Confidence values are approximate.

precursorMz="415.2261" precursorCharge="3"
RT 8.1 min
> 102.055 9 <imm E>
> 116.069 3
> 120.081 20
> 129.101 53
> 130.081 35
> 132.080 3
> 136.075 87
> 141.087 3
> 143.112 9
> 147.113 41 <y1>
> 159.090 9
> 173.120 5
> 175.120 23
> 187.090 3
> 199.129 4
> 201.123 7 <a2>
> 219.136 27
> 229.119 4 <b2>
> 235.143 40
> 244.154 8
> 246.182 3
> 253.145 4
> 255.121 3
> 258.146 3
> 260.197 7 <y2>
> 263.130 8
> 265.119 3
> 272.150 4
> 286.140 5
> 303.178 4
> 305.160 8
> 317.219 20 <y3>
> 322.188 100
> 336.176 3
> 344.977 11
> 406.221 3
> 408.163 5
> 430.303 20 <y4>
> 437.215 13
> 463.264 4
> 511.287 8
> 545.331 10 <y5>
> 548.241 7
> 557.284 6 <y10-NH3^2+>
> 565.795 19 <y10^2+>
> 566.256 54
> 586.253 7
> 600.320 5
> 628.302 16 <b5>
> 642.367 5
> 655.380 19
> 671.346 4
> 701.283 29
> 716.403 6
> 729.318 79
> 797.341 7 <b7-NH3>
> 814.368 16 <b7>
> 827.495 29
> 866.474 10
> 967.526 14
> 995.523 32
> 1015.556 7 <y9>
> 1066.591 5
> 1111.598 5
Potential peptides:
- LN(+0.98)RENADIGLK, 90%
- LNREN(+0.98)ADIGLK, 10%
Mods: deamidation on N2
Mass error: -0.3 ppm
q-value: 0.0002
Neutral mass: 1242.656 Da

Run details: The proteins underwent trypsin digestion.